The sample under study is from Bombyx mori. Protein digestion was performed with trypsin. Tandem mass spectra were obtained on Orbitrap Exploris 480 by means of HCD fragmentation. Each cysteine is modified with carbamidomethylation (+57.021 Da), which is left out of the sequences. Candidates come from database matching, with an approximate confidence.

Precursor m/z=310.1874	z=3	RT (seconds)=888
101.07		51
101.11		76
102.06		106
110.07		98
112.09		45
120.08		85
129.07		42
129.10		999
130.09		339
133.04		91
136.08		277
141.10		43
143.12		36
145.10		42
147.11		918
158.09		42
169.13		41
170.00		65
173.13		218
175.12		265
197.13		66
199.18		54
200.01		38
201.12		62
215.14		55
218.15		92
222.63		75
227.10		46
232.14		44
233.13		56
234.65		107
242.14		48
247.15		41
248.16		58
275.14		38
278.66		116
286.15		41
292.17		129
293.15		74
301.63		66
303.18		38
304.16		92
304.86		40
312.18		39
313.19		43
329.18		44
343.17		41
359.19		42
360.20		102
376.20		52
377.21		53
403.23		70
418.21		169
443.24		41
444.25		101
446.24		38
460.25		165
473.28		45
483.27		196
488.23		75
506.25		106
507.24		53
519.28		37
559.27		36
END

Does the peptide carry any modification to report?
None.

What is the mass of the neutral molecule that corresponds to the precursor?
Taking the proton mass 1.00728 off the m/z and then multiplying by 3 gives 927.540 Da.

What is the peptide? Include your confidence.
KIKDPEAK
Chance of being right: 0.98

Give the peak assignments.
101.11 (a1) | 102.06 (imm. E) | 129.10 (y1-H2O) | 130.09 (y1-NH3) | 147.11 (y1) | 201.12 (y2-NH3) | 218.15 (y2) | 222.63 (y4 2+) | 234.65 (b4-NH3 2+) | 329.18 (y3-H2O) | 444.25 (y4) | 559.27 (y5)